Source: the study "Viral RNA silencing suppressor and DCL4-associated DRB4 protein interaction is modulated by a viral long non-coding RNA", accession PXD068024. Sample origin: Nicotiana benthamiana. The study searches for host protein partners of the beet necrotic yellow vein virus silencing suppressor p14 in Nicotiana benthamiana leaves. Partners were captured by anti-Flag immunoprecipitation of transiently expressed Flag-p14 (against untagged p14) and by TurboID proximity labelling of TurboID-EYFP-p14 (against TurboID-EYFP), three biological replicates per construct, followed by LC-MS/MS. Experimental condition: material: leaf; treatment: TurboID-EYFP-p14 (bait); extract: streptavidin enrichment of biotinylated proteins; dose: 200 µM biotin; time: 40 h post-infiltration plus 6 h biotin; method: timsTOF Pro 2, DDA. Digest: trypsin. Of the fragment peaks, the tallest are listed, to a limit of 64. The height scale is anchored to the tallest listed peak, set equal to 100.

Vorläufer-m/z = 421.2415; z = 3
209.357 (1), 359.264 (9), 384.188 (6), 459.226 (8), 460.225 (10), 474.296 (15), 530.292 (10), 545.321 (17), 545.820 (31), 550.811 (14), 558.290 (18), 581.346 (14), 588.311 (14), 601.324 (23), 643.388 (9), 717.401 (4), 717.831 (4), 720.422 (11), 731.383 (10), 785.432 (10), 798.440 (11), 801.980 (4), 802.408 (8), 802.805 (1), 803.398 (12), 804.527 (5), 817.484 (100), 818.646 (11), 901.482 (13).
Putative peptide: TASGKPFVDVLK
Chance of being right: 90%
PTMs: none; Calculated monoisotopic mass: 1260.7078 Da; Mass error: -4.0 ppm; Matched intensity: 44%; Cleavages seen: 5 of 11; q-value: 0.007; Observed mass: 1260.703 Da; Residues the ladder does not order: T1-A2, S3-K5, F7-V8, V10-K12
Fragment assignments:
209.357 (1) "?", 359.264 (9) "y3", 384.188 (6) "?", 459.226 (8) "int PFVD", 460.225 (10) "?", 474.296 (15) "y4", 530.292 (10) "?", 545.321 (17) "y10^2", 545.820 (31) "?", 550.811 (14) "?", 558.290 (18) "int PFVDV", 581.346 (14) "?", 588.311 (14) "?", 601.324 (23) "?", 643.388 (9) "?", 717.401 (4) "?", 717.831 (4) "?", 720.422 (11) "y6", 731.383 (10) "?", 785.432 (10) "?", 798.440 (11) "?", 801.980 (4) "?", 802.408 (8) "?", 802.805 (1) "?", 803.398 (12) "?", 804.527 (5) "?", 817.484 (100) "y7", 818.646 (11) "?", 901.482 (13) "?".